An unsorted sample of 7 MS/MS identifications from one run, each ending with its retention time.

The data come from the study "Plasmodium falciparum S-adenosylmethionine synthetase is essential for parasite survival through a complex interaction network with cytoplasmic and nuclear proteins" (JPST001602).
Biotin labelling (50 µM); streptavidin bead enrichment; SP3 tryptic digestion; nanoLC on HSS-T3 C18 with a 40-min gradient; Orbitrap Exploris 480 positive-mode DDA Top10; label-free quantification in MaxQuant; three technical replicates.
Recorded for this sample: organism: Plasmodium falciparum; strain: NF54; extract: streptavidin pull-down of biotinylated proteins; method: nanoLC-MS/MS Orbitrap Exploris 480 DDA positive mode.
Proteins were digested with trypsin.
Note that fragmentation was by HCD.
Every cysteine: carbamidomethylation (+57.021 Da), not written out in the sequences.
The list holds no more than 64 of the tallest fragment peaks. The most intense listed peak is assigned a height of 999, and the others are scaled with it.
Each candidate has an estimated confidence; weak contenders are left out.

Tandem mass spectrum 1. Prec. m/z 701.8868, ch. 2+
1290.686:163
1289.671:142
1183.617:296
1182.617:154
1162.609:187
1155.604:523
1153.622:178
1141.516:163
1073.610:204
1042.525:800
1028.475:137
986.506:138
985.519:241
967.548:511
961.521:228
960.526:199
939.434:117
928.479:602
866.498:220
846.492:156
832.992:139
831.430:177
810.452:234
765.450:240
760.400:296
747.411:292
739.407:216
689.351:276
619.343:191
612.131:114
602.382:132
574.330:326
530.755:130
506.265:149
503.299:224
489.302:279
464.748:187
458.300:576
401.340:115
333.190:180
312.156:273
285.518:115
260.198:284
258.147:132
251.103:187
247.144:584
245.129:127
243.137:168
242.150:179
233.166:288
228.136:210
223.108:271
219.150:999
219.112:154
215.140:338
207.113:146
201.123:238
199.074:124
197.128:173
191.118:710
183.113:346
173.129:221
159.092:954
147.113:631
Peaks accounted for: y1 147.113; y2 260.198; y4 506.265; y5 619.343; y6 747.411; y7 846.492; y8 960.526; y9 1073.610; y11 1289.671; b2 201.123; b2-H2O 183.113; b3-H2O 312.156; a2 173.129; y8 isotope 961.521; y11 isotope 1290.686
Best match: ISELNVQIMDLK
Probability correct: 99%
Competing matches: n/a
Retention time: 34.9 min

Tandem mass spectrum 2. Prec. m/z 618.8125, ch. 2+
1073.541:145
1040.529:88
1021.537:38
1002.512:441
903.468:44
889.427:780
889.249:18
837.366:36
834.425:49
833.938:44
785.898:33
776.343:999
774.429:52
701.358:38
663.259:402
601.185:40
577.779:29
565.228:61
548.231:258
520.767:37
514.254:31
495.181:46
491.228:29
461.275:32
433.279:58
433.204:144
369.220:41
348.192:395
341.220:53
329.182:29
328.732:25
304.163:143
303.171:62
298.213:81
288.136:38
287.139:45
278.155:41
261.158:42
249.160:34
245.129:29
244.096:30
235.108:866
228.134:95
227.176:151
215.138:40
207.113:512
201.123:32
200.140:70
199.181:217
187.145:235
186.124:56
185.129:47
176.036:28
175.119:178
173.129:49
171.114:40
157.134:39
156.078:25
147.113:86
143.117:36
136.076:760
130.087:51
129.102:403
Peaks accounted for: y1 175.119; y2 304.163; y3 433.204; y4 548.231; y5 663.259; y6 776.343; y7 889.427; y8 1002.512; y9 1073.541; b2 235.108; b3 348.192; b4 461.275; a2 207.113; a4 433.279; internal-AL-CO 157.134; internal-AL 185.129; internal-LL-CO 199.181; internal-LL 227.176; internal-ALL 298.213; immonium Y 136.076
Best match: YALLLDDEER
Probability correct: 99%
Competing matches: n/a
Retention time: 29.5 min

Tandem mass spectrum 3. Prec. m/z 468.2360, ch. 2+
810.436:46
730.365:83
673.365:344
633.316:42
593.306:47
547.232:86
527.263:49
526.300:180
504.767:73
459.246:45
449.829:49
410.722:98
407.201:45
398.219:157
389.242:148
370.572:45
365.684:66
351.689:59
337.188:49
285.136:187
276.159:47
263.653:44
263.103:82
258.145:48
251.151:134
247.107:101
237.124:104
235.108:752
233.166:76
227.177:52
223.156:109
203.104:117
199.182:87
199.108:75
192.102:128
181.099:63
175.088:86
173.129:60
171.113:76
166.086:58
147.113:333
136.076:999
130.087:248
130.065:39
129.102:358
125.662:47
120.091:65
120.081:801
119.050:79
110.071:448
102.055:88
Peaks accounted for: y1 147.113; y2 276.159; y3 389.242; y4 526.300; y4²⁺ 263.653; y5 673.365; y5²⁺ 337.188; y6²⁺ 410.722; b2 263.103; b4 547.232; y1-H2O 129.102; y1-NH3 130.087; y2-H2O 258.145; a2 235.108; internal-HI-CO 223.156; internal-HI 251.151; internal-FH 285.136; internal-FHI 398.219; internal-FHIE 527.263; immonium E 102.055; immonium H 110.071; immonium F 120.081
Best match: DFFHIEK
Probability correct: 99%
Competing matches: n/a
Retention time: 27.8 min

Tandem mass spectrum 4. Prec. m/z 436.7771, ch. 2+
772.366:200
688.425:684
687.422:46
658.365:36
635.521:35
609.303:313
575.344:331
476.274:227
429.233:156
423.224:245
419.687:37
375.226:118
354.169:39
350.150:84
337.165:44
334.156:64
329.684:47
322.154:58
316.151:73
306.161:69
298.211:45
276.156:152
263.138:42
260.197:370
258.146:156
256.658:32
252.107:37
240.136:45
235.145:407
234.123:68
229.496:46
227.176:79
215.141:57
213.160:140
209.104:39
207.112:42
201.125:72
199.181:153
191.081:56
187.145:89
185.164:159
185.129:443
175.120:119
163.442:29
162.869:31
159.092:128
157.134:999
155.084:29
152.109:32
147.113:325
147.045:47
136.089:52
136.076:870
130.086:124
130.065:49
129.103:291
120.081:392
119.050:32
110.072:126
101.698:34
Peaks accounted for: y1 147.113; y2 260.197; y3 375.226; y4 476.274; y5 575.344; y6 688.425; b2 185.129; b3 298.211; y1-H2O 129.103; y1-NH3 130.086; a2 157.134; internal-VTD 316.151; internal-LVTD 429.233
Best match: ALLVTDIK
Probability correct: 99%
Competing matches: n/a
Retention time: 28.5 min

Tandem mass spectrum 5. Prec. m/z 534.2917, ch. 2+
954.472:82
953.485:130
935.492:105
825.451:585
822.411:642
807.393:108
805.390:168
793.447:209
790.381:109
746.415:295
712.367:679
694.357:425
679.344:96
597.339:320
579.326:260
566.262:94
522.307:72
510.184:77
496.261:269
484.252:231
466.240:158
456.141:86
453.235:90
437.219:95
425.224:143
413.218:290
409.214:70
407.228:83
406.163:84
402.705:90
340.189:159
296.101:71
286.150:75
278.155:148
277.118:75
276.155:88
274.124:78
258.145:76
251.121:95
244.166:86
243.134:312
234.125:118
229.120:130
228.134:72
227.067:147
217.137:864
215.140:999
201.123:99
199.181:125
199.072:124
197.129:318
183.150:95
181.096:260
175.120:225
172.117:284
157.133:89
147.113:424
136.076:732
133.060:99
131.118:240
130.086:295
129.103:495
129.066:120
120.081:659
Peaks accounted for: y1 147.113; y2 276.155; y3 413.218; y4 484.252; y5 597.339; y6 712.367; y7 825.451; b2 243.134; y1-H2O 129.103; y1-NH3 130.086; y2-H2O 258.145; y4-H2O 466.240; y5-H2O 579.326; y6-H2O 694.357; b4-H2O 453.235; a2 215.140; internal-DLAH 437.219
Best match: EIIDLAHEK
Probability correct: 99%
Competing matches: n/a
Retention time: 23.0 min

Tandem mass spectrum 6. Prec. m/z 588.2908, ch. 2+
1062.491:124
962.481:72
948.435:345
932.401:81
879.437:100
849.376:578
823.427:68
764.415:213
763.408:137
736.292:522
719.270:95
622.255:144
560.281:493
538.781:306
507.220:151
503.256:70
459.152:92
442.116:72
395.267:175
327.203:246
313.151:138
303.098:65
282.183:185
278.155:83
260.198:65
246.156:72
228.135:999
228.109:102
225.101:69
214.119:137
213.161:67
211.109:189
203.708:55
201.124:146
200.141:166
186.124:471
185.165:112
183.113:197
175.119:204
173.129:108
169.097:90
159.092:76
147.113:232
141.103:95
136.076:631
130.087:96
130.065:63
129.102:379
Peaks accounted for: y1 147.113; y2 278.155; y4 507.220; y5 622.255; y6 736.292; y7 849.376; y8 948.435; y9 1062.491; b2 228.135; b3 327.203; y1-H2O 129.102; y1-NH3 130.087; y6-NH3 719.270; b2-NH3 211.109; a2 200.141; internal-VI-CO 185.165; internal-NV-CO 186.124; internal-VI 213.161; internal-NV 214.119
Best match: LNVINDNDMK
Probability correct: 99%
Competing matches: n/a
Retention time: 22.9 min

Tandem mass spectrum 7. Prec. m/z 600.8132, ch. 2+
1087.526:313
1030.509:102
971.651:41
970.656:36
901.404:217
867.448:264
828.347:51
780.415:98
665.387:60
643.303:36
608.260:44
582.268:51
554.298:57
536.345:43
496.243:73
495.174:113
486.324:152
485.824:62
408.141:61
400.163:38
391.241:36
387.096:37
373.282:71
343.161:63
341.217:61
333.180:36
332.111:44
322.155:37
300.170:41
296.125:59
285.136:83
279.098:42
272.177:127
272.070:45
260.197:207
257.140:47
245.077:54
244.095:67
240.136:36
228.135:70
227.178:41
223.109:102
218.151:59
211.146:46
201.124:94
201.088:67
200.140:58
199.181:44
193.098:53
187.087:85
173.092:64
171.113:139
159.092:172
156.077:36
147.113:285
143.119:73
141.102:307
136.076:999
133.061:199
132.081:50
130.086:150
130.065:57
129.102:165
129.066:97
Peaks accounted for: y1 147.113; y2 260.197; y3 373.282; y4 536.345; y5 665.387; y6 780.415; y7 867.448; y8 1030.509; y9 1087.526; b2 171.113; b7 828.347; y1-H2O 129.102; y1-NH3 130.086; a2 143.119; internal-IL-CO 199.181; internal-IL 227.178; internal-DE 245.077; internal-SDE 332.111; internal-DEY 408.141; internal-YSDE 495.174; immonium Y 136.076
Best match: LGYSDEYILK
Probability correct: 99%
Competing matches: n/a
Retention time: 28.6 min